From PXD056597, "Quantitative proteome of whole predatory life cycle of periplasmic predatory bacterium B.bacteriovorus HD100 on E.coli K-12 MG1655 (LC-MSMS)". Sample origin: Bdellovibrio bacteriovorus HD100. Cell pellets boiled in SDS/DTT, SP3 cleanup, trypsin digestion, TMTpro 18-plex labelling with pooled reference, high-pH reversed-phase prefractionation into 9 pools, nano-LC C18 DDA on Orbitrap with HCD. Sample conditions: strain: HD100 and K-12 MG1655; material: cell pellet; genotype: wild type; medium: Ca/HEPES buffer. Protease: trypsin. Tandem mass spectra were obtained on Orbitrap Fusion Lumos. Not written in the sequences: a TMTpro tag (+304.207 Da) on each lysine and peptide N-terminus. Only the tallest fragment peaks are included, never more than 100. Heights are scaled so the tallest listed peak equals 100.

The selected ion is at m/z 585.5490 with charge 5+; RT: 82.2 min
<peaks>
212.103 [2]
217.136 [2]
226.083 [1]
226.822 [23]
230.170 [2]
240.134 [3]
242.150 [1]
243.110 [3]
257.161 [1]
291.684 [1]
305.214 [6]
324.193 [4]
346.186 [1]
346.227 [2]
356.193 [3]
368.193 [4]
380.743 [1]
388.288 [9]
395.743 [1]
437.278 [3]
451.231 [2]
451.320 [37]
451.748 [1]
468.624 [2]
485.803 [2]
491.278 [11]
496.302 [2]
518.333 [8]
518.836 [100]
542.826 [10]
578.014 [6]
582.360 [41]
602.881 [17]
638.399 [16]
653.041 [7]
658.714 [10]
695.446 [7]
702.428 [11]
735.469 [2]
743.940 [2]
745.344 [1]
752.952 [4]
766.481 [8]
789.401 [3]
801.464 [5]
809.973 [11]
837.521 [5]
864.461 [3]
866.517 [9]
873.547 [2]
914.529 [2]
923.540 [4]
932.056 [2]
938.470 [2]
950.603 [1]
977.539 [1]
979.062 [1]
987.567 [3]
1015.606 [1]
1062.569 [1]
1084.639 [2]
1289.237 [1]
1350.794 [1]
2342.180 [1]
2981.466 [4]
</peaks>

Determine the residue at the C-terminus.
K = lysine.

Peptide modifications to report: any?
No, there is none to report.

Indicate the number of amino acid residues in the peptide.
Length: 19 residues.

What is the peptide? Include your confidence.
ADLKPAAQTNINQLAAIMK [secure, 99%]

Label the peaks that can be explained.
451.320: y1
582.360: y2
291.684: y2++
695.446: y3
766.481: y4
837.521: y5
950.603: y6
491.278: b2
518.836: b4++
602.881: b6++
638.399: b7++
702.428: b8++
752.952: b9++
809.973: b10++
866.517: b11++
923.540: b12++
987.567: b13++
743.940: b9-H2O++
801.464: b10-NH3++
914.529: b12-H2O++
979.062: b13-NH3++
240.134: int PAA
242.150: int QL
243.110: int NQ
356.193: int INQ
368.193: int PAAQ
305.214: tag ion

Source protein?
Putative outer membrane protein (yiaD, Q6MJK7), residues 109 to 127.

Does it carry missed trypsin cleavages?
No.